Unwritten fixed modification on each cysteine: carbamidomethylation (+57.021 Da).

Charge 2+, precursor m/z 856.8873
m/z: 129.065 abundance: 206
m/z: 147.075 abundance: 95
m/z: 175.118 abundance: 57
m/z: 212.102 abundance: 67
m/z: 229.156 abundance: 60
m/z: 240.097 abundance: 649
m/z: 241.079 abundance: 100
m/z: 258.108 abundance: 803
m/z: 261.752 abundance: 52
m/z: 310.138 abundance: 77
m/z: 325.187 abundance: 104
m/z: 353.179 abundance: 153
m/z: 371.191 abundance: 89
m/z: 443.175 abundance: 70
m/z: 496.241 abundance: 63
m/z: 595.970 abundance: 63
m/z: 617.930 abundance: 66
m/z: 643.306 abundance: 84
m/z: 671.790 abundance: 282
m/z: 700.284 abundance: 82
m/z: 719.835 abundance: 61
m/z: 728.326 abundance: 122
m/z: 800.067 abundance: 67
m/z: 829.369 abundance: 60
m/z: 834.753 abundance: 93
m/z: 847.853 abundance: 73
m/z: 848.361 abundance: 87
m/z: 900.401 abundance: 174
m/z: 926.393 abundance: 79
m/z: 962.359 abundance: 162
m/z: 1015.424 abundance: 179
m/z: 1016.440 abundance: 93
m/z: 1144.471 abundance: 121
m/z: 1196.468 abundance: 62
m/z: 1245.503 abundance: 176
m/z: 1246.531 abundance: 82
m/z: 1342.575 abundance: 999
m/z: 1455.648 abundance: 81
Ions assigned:
ion	m/z
y4	496.241
y5	643.306
y7	900.401
y8	1015.424
y9	1144.471
y10	1245.503
y11	1342.575
y11++	671.790
y12	1455.648
y12++	728.326
b2	258.108
b3	371.191
b2-H2O	240.097
b2-NH3	241.079
b3-H2O	353.179
parent-NH3++	848.361
PTED internal	443.175
Peptide call: EQLPTEDEQFDAYK [99%]
Chemical formula: C75H109N17O29 | Error: +1.4 ppm | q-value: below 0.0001 | Organism: Bacillus atrophaeus | Residues the ladder does not order: E1-Q2, E8-Q9, D11-K14

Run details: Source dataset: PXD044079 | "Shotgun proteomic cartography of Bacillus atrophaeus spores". Origin (species): Bacillus atrophaeus ATCC 9372. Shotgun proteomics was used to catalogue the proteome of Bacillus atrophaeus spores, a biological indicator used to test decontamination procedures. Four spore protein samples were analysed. Sample details: strain: ATCC 9372; material: spores; extract: SDS-PAGE single band, trypsin digest. Enzyme used for proteolysis: trypsin. Measured on Q Exactive HF.